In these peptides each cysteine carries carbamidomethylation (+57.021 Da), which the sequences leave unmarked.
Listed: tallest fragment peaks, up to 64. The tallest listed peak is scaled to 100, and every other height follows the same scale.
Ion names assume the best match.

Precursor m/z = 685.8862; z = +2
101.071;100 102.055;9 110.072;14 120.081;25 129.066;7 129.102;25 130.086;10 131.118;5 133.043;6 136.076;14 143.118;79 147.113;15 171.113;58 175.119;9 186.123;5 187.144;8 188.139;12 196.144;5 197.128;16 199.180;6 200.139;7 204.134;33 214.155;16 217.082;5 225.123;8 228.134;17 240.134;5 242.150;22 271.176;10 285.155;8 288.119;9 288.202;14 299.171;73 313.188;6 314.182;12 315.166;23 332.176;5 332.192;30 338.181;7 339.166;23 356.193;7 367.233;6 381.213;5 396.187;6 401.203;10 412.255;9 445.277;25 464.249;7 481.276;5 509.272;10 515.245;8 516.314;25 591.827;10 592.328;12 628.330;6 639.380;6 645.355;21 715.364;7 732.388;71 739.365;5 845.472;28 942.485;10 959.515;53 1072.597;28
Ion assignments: 101.071 immonium Q; 102.055 immonium E; 129.102 y1-H2O; 130.086 y1-NH3; 143.118 a2; 147.113 y1; 171.113 b2; 186.123 y2-H2O; 200.139 int IN-CO; 204.134 y2; 214.155 int LQ-CO; 217.082 int SE; 228.134 int IN; 242.150 int LQ; 271.176 a3; 288.119 int SEA; 299.171 b3; 313.188 int ALQ; 314.182 y3-H2O; 315.166 y3-NH3; 332.192 y3; 356.193 int QIN; 401.203 int LSEA; 412.255 b4; 445.277 y4; 509.272 b5-NH3; 516.314 y5; 591.827 y11-H2O++; 592.328 y11-H2O++ isotope; 628.330 y6-NH3; 639.380 b6; 645.355 y6; 715.364 y7-NH3; 732.388 y7; 845.472 y8; 942.485 y9-NH3; 959.515 y9; 1072.597 y10
Sequences that fit:
1. GLQINLSEALQGK (firm, 99%)
Elemental formula: C59H103N17O20; Theoretical neutral mass: 1369.7565 Da; Precursor error: +1.0 ppm; Intensity explained: 79%; Bond coverage: 11 of 12; Observed mass: 1369.758 Da

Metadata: Origin (species): Dicentrarchus labrax. Enzymatic digestion was performed using trypsin. What were the spectra measured on? Q Exactive.